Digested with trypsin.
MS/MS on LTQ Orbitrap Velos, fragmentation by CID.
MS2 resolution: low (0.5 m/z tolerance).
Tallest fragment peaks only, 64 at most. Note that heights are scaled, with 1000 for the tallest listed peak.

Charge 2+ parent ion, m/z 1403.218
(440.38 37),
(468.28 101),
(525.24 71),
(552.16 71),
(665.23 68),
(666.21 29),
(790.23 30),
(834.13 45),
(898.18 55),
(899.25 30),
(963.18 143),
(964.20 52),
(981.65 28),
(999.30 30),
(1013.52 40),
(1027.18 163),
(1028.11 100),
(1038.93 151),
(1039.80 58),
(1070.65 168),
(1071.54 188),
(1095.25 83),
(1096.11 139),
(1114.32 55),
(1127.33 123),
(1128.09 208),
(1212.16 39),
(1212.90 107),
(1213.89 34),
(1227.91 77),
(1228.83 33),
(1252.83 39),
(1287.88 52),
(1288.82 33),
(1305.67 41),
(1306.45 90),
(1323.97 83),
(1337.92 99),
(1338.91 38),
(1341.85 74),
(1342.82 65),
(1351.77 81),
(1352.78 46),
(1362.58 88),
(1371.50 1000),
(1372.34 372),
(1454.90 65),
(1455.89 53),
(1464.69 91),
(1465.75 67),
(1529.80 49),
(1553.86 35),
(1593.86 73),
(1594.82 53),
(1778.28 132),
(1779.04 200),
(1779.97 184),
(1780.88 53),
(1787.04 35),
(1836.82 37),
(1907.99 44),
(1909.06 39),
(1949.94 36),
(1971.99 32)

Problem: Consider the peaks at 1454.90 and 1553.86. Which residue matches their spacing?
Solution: The distance between the peaks is 98.96, which fits the residue mass of valine (V), 99.07.

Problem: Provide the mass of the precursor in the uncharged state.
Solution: Evaluating 2 × (m/z − 1.00728) gives 2804.421 Da.

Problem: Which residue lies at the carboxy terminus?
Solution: L/I = leucine or isoleucine.

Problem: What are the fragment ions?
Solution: 552.16 -> y4+ | 665.23 -> y5+ | 1212.90 -> y7+ | 1341.85 -> y8+ | 1454.90 -> y9+ | 1553.86 -> y10+ | 1779.04 -> y12+ | 1907.99 -> y13+ | 468.28 -> b1+ | 525.24 -> b2+ | 1252.83 -> b8+ | 1351.77 -> b9+ | 1464.69 -> b10+ | 1593.86 -> b11+ | 1071.54 -> b13++ | 1128.09 -> b14++ | 1337.92 -> b17++ | 440.38 -> a1+ | 666.21 -> y5+ 13C | 1213.89 -> y7+ 13C | 1342.82 -> y8+ 13C | 1352.78 -> b9+ 13C | 1455.89 -> y9+ 13C | 1465.75 -> b10+ 13C | 1594.82 -> b11+ 13C | 1779.97 -> y12+ 13C | 1909.06 -> y13+ 13C

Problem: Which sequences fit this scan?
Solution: [iTRAQ8plex]-YGPM[Oxidation]EEPQVIEK[iTRAQ8plex]DLPC[Carbamidomethyl]YL
Confidence: 0.99